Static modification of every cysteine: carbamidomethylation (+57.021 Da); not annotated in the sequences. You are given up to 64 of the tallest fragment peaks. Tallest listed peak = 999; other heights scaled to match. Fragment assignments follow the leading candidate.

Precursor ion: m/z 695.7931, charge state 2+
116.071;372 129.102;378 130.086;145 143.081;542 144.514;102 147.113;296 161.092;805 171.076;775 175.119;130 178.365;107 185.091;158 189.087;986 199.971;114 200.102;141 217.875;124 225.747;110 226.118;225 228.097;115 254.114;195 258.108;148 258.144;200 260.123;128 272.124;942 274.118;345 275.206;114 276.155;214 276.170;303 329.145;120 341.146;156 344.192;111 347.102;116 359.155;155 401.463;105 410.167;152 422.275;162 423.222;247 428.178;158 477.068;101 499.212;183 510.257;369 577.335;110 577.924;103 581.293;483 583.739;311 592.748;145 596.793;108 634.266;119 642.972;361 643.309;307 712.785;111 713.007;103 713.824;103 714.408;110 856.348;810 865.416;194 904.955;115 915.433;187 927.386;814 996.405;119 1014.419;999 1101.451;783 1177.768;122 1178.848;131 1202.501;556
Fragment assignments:
1014.419: y9
189.087: b2
272.124: b3-H2O
927.386: y8
856.348: y7
161.092: a2
1101.451: y10
171.076: b2-H2O
1202.501: y11
581.293: y5
129.102: y1-H2O
510.257: y4
147.113: y1
423.222: y3
276.155: y2
258.144: y2-H2O
359.155: b4-H2O
130.086: y1-NH3
592.748: y11-H2O++
996.405: y9-H2O
347.102: internal ACD
Candidates: {"STTSSACDASFEK": "99%"}
Explained intensity: 59% | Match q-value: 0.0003 | Protein's organism: Phaffia rhodozyma | Order not fixed by the main ion series: S1-T2, C7-D8

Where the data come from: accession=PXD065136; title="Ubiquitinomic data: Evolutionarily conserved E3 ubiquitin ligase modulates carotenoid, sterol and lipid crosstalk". Species of origin: Phaffia rhodozyma. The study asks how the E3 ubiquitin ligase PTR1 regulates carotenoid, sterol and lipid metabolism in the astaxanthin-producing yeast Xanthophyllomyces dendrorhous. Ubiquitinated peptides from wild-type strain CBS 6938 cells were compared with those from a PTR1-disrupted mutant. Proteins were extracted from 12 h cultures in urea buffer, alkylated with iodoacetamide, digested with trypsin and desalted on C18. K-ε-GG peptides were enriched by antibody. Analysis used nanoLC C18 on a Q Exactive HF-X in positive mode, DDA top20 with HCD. Conditions of this sample: strain: CBS 6938; material: cells; time: 12 h culture; extract: K-ε-GG ubiquitin remnant peptide enrichment. Proteolysis: trypsin. Mass spectrometer: Q Exactive HF-X. Fragmentation method: HCD.